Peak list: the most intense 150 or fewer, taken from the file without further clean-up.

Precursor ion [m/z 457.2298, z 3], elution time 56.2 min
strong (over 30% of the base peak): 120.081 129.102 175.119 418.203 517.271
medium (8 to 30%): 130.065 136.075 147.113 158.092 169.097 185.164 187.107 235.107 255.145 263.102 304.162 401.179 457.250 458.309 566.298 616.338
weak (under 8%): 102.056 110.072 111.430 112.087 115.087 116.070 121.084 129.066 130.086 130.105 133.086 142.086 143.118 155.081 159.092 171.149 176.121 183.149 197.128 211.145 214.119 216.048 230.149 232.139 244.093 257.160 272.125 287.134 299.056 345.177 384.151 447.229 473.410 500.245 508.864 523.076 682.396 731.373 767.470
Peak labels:
175.12: y1
304.16: y2
418.20: y3
517.27: y4
616.34: y5
731.37: y6
230.15: b2
345.18: b3
158.09: y1-NH3
287.13: y2-NH3
401.18: y3-NH3
500.25: y4-NH3
214.12: VN internal
235.11: DF-CO internal
244.09: NE internal
263.10: DF internal
102.06: Imm-E
112.09: Imm-R-NH3
120.08: Imm-F
121.08: Imm-F isotope
176.12: y1 isotope
Shortlist:
1) TKDFFDVVNER	99%
Mods: none | Elemental formula: C61H92N16O20 | Monoisotopic mass: 1368.6674 Da | Mass error: +0.1 ppm | Protein: Putative NAD(P)H nitroreductase yodC (BG04_3605, A0A0B6AE56) | Position in protein: 2-12 | Protein's organism: Priestia megaterium | Measured neutral mass: 1368.668 Da | Residues the ladder does not order: T1-K2

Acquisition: organism=Priestia megaterium NBRC 15308 = ATCC 14581. Recorded for this sample: strain: NBRC 15308 (ATCC 14581). Proteins were proteolysed with trypsin. Measured on Q Exactive.